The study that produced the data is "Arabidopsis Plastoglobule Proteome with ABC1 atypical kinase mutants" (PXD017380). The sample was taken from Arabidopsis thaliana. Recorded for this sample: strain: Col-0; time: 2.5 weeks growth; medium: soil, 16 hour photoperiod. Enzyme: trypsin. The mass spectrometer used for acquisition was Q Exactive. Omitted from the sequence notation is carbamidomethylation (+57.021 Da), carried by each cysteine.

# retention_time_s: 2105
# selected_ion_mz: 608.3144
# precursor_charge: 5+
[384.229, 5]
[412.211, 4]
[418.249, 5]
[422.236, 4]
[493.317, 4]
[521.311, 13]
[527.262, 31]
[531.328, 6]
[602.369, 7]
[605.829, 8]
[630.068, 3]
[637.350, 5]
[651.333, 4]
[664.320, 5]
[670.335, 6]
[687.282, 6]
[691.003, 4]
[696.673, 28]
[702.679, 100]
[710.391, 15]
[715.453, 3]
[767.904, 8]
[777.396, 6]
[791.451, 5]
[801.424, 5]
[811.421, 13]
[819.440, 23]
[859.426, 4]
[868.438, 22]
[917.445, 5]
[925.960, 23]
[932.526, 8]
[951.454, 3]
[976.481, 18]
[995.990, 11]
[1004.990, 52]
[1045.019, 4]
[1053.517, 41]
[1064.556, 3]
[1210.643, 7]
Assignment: VGGPPLPSGGLPGTDNSDQARDFSLALKDR (0.99)
PTMs: none
Molecular formula: C130H209N39O45
Bonds covered: 15 of 29
Measured neutral mass: 3036.536 Da
Order not shown by the fragments: V1-L6, P7-G10, Q19-D22, F23-S24, K28-R30
Ion assignments: [(418.249, "y3"), (493.317, "a6"), (521.311, "b6"), (531.328, "y4"), (602.369, "y5"), (637.350, "y11-H2O++"), (651.333, "y17+++"), (670.335, "y18+++"), (702.679, "y19+++"), (710.391, "y12++"), (715.453, "y6"), (767.904, "y13++"), (801.424, "b10-H2O"), (811.421, "y14++"), (819.440, "b10"), (859.426, "y15-H2O++"), (868.438, "y15++"), (917.445, "y16-NH3++"), (925.960, "y16++"), (932.526, "b11"), (976.481, "y17++"), (995.990, "y18-H2O++"), (1004.990, "y18++"), (1045.019, "b22++"), (1053.517, "y19++")]